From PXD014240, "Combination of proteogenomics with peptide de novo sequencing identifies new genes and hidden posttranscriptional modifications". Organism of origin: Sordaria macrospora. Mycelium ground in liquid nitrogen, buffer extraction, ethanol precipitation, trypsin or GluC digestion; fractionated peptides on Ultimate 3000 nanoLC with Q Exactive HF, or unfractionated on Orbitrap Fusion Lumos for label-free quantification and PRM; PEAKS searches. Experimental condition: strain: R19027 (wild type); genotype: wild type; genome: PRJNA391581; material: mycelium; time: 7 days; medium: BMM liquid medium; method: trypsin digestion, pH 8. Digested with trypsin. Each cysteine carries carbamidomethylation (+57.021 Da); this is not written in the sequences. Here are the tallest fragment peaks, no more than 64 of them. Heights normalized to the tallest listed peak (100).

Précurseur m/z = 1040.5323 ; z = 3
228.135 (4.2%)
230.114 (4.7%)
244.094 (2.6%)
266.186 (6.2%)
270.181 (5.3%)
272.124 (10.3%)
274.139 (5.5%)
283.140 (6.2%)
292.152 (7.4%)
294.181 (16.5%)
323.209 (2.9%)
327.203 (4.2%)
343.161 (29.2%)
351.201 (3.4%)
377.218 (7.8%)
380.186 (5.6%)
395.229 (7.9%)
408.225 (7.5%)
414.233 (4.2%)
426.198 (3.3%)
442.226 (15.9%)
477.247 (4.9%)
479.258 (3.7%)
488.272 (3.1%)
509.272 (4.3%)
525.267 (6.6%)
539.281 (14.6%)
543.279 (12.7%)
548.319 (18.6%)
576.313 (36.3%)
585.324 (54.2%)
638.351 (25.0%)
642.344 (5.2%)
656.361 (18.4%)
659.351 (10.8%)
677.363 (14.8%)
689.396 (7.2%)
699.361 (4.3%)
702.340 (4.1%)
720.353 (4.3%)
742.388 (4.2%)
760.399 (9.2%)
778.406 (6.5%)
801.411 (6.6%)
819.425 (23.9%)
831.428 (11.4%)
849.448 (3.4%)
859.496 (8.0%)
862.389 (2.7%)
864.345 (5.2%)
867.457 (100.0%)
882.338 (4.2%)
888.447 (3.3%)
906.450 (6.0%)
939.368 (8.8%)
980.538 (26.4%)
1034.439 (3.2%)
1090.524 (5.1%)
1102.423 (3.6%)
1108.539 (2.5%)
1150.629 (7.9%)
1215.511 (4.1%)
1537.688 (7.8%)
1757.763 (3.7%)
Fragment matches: y3 = 292.15 | y5 = 488.27 | y6 = 585.32 | y7 = 642.34 | y8 = 699.36 | y10 = 867.46 | y11 = 980.54 | y13 = 1150.63 | b3 = 272.12 | b4 = 343.16 | b5 = 442.23 | b6 = 543.28 | b7 = 656.36 | b8 = 819.43 | b9 = 906.45 | b11 = 1108.54 | b15 = 1537.69 | b17 = 1757.76 | y3-H2O = 274.14 | y10-H2O = 849.45 | b6-H2O = 525.27 | b7-H2O = 638.35 | b8-H2O = 801.41 | b9-H2O = 888.45 | b11-H2O = 1090.52 | a5 = 414.23 | internal-VGA = 228.14 | internal-DQ = 244.09 | internal-GLV = 270.18 | internal-PAGG = 283.14 | internal-PPV = 294.18 | internal-VGAV = 327.20 | internal-GPPV = 351.20 | internal-PPVT = 395.23 | internal-PAGGPP = 477.25
Assignment: DVGAVTLYSTTGEDQYGLVGILPAGGPPVTTA, probability 0.99
Formula: C139H219N33O48; Error: +1.3 ppm; Bonds covered: 18 of 31; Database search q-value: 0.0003; Protein's organism: Sordaria macrospora; Specificity: one end was not made by the enzyme